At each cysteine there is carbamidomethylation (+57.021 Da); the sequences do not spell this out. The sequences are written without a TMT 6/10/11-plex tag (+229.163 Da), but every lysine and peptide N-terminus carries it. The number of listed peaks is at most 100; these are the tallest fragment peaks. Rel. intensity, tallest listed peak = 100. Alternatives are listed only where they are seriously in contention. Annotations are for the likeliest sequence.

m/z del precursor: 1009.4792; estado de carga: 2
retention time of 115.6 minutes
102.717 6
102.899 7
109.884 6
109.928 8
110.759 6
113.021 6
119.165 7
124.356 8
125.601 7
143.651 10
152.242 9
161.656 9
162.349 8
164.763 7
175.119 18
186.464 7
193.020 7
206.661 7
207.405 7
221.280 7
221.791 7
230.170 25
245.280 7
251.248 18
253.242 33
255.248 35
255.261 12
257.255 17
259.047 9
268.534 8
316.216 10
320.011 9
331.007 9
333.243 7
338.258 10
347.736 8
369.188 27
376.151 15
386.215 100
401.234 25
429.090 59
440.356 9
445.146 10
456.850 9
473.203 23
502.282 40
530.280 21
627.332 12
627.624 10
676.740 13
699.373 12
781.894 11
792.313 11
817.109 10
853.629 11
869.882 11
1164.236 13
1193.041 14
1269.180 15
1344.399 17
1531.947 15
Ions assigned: y(1) (175.119), y(3) (386.215), b(2) (401.234), b(3) (530.280), b(4) (627.332), y(3)-NH3 (369.188), a(1) (316.216), a(3) (502.282), internal PYD (376.151), internal PPYD (473.203), internal PPYDLI (699.373), intact tag (230.170)
Possible identities:
- NGEPPYDLIECDPNR (90%)
Mods: only the fixed ones; Formula: C83[13C]4H133N22[15N]O30S; Theoretical neutral mass: 2016.9414 Da; Precursor mass error: +1.2 ppm; Bonds covered: 5 of 14; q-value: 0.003; Measured neutral mass: 2016.944 Da; Residues whose order the peaks leave open: N1-G2, P5-D12, P13-N14

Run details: Species: Cyprinodon variegatus. The protease used was trypsin. Data were collected on LTQ Orbitrap Elite.